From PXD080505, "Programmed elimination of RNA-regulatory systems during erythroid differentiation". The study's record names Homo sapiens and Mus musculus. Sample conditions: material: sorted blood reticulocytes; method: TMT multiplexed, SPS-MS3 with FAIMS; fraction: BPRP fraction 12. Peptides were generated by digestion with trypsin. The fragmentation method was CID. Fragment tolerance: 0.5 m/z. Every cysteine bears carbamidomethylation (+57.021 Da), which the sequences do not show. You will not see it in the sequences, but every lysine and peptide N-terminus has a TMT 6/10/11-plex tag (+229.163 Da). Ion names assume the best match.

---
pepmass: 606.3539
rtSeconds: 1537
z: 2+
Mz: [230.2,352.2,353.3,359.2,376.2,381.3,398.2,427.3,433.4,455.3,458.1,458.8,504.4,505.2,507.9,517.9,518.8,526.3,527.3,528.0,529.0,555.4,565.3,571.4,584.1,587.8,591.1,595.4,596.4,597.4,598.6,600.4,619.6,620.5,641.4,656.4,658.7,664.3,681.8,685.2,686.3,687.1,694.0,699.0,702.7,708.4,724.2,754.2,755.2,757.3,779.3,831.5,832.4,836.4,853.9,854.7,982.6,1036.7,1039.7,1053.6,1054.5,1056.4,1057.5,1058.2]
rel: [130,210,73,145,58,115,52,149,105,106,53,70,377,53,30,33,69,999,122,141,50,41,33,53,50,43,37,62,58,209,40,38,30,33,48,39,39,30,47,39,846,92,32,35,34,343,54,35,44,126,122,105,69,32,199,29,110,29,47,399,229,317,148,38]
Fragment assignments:
m/z 376.2: y1
m/z 433.4: y2
m/z 504.4: y3
m/z 641.4: y4
m/z 427.3: y6++
m/z 359.2: b1
m/z 571.4: b3
m/z 708.4: b4
m/z 779.3: b5
m/z 836.4: b6
m/z 597.4: precursor-H2O++
Peptide call: EVLDAGK plus a sodium ion in place of a proton (+21.982 Da), site not determined
Conf.: highly likely, 90%
Precursor neutral mass: 1210.693 Da